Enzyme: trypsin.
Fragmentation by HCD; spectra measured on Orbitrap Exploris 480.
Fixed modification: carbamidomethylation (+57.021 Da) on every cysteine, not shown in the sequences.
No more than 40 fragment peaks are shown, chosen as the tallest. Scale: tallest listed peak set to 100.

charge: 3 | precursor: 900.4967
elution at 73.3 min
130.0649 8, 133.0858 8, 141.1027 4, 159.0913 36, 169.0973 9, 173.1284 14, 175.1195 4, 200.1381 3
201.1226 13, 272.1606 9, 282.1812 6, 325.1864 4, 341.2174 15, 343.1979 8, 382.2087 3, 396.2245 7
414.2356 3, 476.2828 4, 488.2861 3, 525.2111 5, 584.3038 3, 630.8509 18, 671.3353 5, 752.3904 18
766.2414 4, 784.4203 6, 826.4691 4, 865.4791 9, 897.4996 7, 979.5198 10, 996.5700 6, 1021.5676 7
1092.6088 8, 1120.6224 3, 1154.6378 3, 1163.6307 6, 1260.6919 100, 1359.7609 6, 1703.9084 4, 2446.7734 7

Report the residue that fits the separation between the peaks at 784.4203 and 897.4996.
The step is 113.0793; leucine or isoleucine (L/I) has residue mass 113.0841 and matches it.

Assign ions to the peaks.
| m/z | ion |
|---|---|
| 175.1195 | y1+ +R |
| 476.2828 | y4+ +TSL |
| 752.3904 | y6+ +FE |
| 865.4791 | y7+ +I |
| 979.5198 | y8+ +N |
| 1092.6088 | y9+ +L |
| 1163.6307 | y10+ +A |
| 1260.6919 | y11+ +P |
| 630.8509 | y11++ |
| 1359.7609 | y12+ +V |
| 1703.9084 | y15+ +GTW |
| 201.1226 | b2+ +SL |
| 272.1606 | b3+ +A |
| 343.1979 | b4+ +A |
| 414.2356 | b5+ +A |
| 671.3353 | b8+ +GAE |
| 784.4203 | b9+ +I |
| 897.4996 | b10+ +L |
| 996.5700 | b11+ +V |
| 1154.6378 | b13+ +GT |
| 325.1864 | b4-H2O+ |
| 396.2245 | b5-H2O+ |
| 173.1284 | a2+ |
| 141.1027 | int. PA-CO |
| 169.0973 | int. PA |
| 282.1812 | int. PAL |
| 341.2174 | int. LNI |
| 488.2861 | int. LNIF |
| 159.0913 | imm(W) |

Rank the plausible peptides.
SLAAAGAEILVGTWVPALNIFETSLR [almost certain]

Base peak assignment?
The ion y11+ accounts for m/z 1260.6919: the last 11 residues (PALNIFETSLR), charge 1+.

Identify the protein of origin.
Enoyl-[acyl-carrier-protein] reductase [NADH], chloroplastic (P80030, Brassica napus), residues 112 to 137; number of other genes with the same peptide: 18.